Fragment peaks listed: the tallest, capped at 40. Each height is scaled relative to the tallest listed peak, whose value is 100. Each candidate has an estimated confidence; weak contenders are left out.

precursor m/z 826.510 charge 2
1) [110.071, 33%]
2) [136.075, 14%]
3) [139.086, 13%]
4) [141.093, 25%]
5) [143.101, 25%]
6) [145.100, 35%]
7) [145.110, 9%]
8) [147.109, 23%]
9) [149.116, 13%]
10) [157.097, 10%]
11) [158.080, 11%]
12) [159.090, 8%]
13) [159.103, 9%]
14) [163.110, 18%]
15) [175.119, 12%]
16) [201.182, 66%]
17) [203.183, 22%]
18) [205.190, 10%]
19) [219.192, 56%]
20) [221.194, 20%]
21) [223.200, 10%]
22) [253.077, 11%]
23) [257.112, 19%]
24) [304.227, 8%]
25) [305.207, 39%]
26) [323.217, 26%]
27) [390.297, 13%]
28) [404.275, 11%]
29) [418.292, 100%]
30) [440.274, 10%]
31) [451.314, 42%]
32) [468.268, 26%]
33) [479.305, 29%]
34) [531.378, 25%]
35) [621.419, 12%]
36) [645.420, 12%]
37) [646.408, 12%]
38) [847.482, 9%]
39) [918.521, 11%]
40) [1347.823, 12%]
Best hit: [iTRAQ8plex]-LTAEQALGIK[iTRAQ8plex]
How sure: confident, 99%
Cleavages seen: 5 of 9 | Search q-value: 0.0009 | Protein: Heat shock protein (C7M84_002200, A0A3R7P9A3) | Protein's organism: Penaeus vannamei | Precursor neutral mass: 1651.005 Da | Stretches of unproven order: T2-Q5, G8-I9
Annotated peaks: {"390.297": "a1+", "418.292": "b1+", "451.314": "y1+", "621.419": "y3+", "847.482": "b5+", "918.521": "b6+"}

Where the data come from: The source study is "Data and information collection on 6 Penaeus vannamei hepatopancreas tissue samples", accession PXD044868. The sample is from Penaeus vannamei. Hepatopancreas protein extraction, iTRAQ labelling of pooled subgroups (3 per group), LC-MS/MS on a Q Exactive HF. Experimental condition: material: hepatopancreas; treatment: white spot syndrome virus infection; time: 12 h post infection. Proteins were digested with trypsin. Source instrument: Q Exactive HF.